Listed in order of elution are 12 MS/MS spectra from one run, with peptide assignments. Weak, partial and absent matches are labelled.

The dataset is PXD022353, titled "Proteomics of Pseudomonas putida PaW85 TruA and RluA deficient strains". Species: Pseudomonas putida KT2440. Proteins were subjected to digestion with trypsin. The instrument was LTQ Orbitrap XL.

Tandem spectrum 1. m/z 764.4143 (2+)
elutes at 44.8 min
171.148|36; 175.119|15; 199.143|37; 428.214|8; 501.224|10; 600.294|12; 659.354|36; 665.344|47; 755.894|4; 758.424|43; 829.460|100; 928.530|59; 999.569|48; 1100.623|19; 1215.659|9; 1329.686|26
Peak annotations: 175.119 is y1 +R, 659.354 is y6, 758.424 is y7 +V, 829.460 is y8 +A, 928.530 is y9 +V, 999.569 is y10 +A, 1100.623 is y11 +T, 1329.686 is y13 +ND, 665.344 is y13(2+), 199.143 is b2 +VV, 428.214 is b4 +ND, 600.294 is b6 +TA, 171.148 is a2, 755.894 is precursor-NH3(2+)
Potential peptides:
1. VVNDTAVAVNQGGKR (99%)
Chemical formula: C63H110N22O22 | Precursor mass error: -1.6 ppm | Intensity explained: 96% | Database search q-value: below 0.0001 | Species: Pseudomonas putida

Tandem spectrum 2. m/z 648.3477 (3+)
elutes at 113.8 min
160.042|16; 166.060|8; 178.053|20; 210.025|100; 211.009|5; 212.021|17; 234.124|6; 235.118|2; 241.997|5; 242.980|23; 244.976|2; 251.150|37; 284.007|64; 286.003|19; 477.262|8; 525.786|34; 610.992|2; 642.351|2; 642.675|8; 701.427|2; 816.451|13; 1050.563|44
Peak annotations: 701.427 is y6, 816.451 is y7 +D, 477.262 is y8(2+) +H, 1050.563 is y9 +P, 525.786 is y9(2+), 251.150 is b2 +LH, 642.351 is precursor-H2O(3+), 642.675 is precursor-NH3(3+)
Potential peptides:
1. LHTEIEAVPHDSNLIVR (90%)
Chemical formula: C85H139N25O27 | Precursor mass error: -3.1 ppm | Intensity explained: 34% | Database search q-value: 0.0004 | Species: Pseudomonas putida

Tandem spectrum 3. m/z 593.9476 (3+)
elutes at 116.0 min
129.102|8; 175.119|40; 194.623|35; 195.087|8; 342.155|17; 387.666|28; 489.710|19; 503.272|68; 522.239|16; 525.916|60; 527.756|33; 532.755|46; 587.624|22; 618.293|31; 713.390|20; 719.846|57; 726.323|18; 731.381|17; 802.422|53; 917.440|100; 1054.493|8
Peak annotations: 175.119 is y1 +R, 503.272 is y4 +WAA, 618.293 is y5 +D, 731.381 is y6 +L, 802.422 is y7 +A, 917.440 is y8 +D, 1054.493 is y9 +H, 527.756 is y9(2+), 719.846 is y14(2+), 525.916 is y15(3+) +H, 342.155 is b3 +FGH, 726.323 is b8, 489.710 is b10(2+) +HD, 195.087 is GH internal
Potential peptides:
1. FGHGGGNVHDALDWAAR (99%)
Chemical formula: C78H110N26O23 | Precursor mass error: -1.5 ppm | Intensity explained: 75% | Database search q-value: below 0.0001 | Species: Pseudomonas putida

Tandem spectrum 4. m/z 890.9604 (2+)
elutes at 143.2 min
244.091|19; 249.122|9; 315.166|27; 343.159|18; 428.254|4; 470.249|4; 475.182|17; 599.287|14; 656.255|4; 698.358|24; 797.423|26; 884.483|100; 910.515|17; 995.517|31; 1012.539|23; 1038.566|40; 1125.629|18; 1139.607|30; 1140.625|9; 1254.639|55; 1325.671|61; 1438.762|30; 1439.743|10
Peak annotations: 470.249 is y4, 599.287 is y5 +E, 698.358 is y6 +V, 797.423 is y7 +V, 910.515 is y8 +L, 1038.566 is y10 +GA, 1139.607 is y11 +T, 1254.639 is y12 +D, 1325.671 is y13 +A, 1438.762 is y14 +L, 244.091 is b3 +GEG, 343.159 is b4 +V, 315.166 is a4
Potential peptides:
1. GEGVLADTGALVVETGHR (99%)
Chemical formula: C75H125N23O27 | Precursor mass error: -3.0 ppm | Intensity explained: 62% | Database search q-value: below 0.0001 | Species: Pseudomonas putida

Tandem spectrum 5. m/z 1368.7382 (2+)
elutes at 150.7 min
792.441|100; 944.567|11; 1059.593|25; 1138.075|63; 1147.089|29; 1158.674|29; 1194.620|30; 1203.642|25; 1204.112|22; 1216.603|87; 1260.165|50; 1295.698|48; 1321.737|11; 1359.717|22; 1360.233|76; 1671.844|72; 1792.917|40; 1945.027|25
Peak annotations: 944.567 is y9, 1945.027 is y19, 792.441 is b7, 1059.593 is b10 +PAV, 1158.674 is b11 +V, 1321.737 is b12 +Y, 1792.917 is b17, 1147.089 is b22(2+), 1203.642 is b23(2+) +I, 1260.165 is b24(2+) +L, 1295.698 is b25(2+) +A, 1138.075 is b22-H2O(2+), 1194.620 is b23-H2O(2+), 1359.717 is precursor-H2O(2+), 1360.233 is precursor-NH3(2+)
Potential peptides:
1. LRHSANIPAVVYGGNQDAQSLTILAK (90%)
Chemical formula: C120H198N36O37 | Precursor mass error: -3.7 ppm | Intensity explained: 76% | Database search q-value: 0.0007 | Species: Pseudomonas putida

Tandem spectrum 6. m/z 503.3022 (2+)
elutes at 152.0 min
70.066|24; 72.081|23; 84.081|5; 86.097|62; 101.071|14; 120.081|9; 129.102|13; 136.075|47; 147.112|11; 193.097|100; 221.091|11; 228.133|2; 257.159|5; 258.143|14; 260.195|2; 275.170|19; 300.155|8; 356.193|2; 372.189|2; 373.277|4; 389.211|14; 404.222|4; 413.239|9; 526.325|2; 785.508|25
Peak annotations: 147.112 is y1 +K, 260.195 is y2 +I, 373.277 is y3 +I, 785.508 is y7, 221.091 is b2 +GY, 129.102 is y1-H2O, 193.097 is a2, 300.155 is GEL internal, 413.239 is GELI internal, 84.081 is immonium K-NH3, 86.097 is immonium L/I, 136.075 is immonium Y
Potential peptides:
1. GYGELIIIK (95%)
Chemical formula: C48H80N10O13 | Precursor mass error: -0.8 ppm | Intensity explained: 69% | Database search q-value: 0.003 | Species: Pseudomonas putida

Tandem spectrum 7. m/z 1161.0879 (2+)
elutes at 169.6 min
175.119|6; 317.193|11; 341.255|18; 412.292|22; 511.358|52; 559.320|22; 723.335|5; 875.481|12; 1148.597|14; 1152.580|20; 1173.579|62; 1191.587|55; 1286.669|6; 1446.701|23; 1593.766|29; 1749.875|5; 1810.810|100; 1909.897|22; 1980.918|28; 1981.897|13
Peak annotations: 175.119 is y1 +R, 317.193 is y3 +AA, 559.320 is y5 +LE, 1173.579 is y11, 1286.669 is y12 +I, 1446.701 is y13 +C(cam), 1593.766 is y14 +F, 1810.810 is y16 +GC(cam), 1909.897 is y17 +V, 1980.918 is y18 +A, 341.255 is b3 +KLV, 412.292 is b4 +A, 511.358 is b5 +V, 875.481 is b8 +GC(cam)F, 1148.597 is b10 +C(cam)I, 1152.580 is precursor-NH3(2+)
Potential peptides:
1. KLVAVGC(cam)FC(cam)IGTNQVDLEAAR (99%)
Chemical formula: C99H165N29O31S2 | Precursor mass error: -2.4 ppm | Intensity explained: 85% | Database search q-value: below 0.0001 | Species: Pseudomonas putida

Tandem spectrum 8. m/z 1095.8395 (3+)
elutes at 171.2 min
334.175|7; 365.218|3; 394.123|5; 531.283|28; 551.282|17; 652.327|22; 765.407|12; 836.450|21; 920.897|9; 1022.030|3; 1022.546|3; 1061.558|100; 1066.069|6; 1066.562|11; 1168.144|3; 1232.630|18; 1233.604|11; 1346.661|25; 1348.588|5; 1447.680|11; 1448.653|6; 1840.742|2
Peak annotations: 365.218 is y3 +AFK, 551.282 is y5 +GE, 652.327 is y6 +T, 765.407 is y7 +L, 836.450 is y8 +A, 1061.558 is y10 +PQ, 531.283 is y10(2+), 1232.630 is y12 +GN, 1346.661 is y13 +N, 334.175 is b3 +LGY, 1348.588 is b12, 1447.680 is b13 +V, 920.897 is b16(2+) +YDD, 394.123 is YDD internal
Potential peptides:
1. LGYYYSTAKADDVYDDVNGNPQALTGEAFK (90%)
Chemical formula: C147H213N35O51 | Precursor mass error: -5.6 ppm | Intensity explained: 87% | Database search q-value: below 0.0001 | Species: Pseudomonas putida

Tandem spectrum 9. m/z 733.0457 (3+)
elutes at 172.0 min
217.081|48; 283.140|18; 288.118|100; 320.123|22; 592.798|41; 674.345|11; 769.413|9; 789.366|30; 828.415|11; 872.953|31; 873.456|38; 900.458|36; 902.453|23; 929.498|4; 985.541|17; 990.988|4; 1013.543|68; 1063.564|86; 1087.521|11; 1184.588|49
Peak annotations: 674.345 is y5, 789.366 is y6 +D, 902.453 is y7 +I, 1184.588 is y10 +PGQ, 592.798 is y10(2+), 769.413 is b6, 900.458 is b7 +M, 1013.543 is b8 +L, 985.541 is a8, 283.140 is PGQ internal
Potential peptides:
1. LQRELEMLPGQIDELEQR (90%)
Chemical formula: C93H157N27O32S | Precursor mass error: -2.5 ppm | Intensity explained: 46% | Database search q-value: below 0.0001 | Species: Pseudomonas putida

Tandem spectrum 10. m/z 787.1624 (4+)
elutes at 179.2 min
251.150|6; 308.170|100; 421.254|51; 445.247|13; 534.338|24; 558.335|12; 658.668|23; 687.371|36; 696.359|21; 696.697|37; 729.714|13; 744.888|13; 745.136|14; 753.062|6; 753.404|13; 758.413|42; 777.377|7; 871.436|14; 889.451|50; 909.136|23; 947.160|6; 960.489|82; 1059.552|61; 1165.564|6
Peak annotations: 445.247 is y4, 558.335 is y5 +L, 687.371 is y6 +E, 758.413 is y7 +A, 889.451 is y8 +M, 960.489 is y9 +A, 1059.552 is y10 +V, 871.436 is y25(3+), 909.136 is y26(3+) +L, 308.170 is b3 +AVH, 421.254 is b4 +I, 534.338 is b5 +L, 658.668 is b19(3+), 696.359 is b20(3+) +L, 753.062 is b22(3+) +VA, 251.150 is HI internal, 696.697 is b20(3+) M+1
Potential peptides:
1. AVHILGLLSDGGVHSHQDHLVAMAELAAQR (45%)
2. AVHLLGLLSDGGVHSHQDHIVAMAELAAQR (45%)

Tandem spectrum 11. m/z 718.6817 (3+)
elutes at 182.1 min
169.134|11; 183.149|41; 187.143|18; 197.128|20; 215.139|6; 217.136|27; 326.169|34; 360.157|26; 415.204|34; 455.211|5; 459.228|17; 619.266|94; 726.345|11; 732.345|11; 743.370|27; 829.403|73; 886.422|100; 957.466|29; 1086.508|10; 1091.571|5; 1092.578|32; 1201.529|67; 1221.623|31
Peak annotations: 619.266 is y5, 732.345 is y6 +I, 829.403 is y7 +P, 415.204 is y7(2+), 886.422 is y8 +G, 957.466 is y9 +A, 1086.508 is y10 +E, 1201.529 is y11 +D, 360.157 is b3 +IMD, 459.228 is b4 +V, 743.370 is b7 +LGN, 726.345 is b7-NH3, 217.136 is a2, 326.169 is PID internal, 455.211 is PIDE internal
Potential peptides:
1. IMDVLGNPIDEAGPIGEEER (99%)
Chemical formula: C91H148N24O34S | Precursor mass error: -3.6 ppm | Intensity explained: 78% | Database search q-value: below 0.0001 | Species: Pseudomonas putida

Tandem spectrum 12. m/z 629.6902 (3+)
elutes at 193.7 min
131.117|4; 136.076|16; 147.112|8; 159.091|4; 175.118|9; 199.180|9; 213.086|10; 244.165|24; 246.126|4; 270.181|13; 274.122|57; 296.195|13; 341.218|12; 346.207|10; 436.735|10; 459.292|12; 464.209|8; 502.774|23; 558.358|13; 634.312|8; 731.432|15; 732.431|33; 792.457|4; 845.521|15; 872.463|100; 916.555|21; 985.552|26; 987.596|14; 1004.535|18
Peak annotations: 147.112 is y1 +K, 346.207 is y3 +AQ, 459.292 is y4 +I, 558.358 is y5 +V, 792.457 is y7 +YA, 1004.535 is y9 +PD, 502.774 is y9(2+), 341.218 is b3 +LLN, 199.180 is a2, 136.076 is immonium Y
Potential peptides:
1. LLNVLSGVSPDYAVIAQK (90%)
Chemical formula: C86H143N21O26 | Precursor mass error: -1.3 ppm | Intensity explained: 24% | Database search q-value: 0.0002 | Species: Pseudomonas putida